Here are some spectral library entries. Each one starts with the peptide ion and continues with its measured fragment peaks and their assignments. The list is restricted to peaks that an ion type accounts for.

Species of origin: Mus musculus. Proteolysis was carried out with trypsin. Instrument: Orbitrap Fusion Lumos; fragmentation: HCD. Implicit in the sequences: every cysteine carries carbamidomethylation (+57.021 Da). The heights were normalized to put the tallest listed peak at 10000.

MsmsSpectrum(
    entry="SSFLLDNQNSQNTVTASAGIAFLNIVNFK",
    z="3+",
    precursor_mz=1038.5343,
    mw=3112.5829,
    peak_mz=[304.129, 322.139, 408.224, 435.224, 507.292, 530.297, 548.310, 734.422, 847.502, 905.432, 994.565, 1019.472, 1065.609, 1178.699, 1217.551, 1235.715, 1306.746, 1393.781, 1394.781, 1548.732, 1565.864],
    I=[2761, 2297, 6012, 3627, 3719, 1770, 1983, 3440, 2770, 1861, 6263, 2553, 10000, 1656, 1691, 8440, 2219, 2968, 3478, 1932, 1663],
    ann=["b3-H2O", "b3", "y3", "b4", "y4", "b5-H2O", "b5", "y6", "y7", "b8", "y8", "b9", "y9", "y10", "b11-NH3", "y11", "y12", "y13", "y13 M+1", "b14", "y15"]
)
Probability: 99%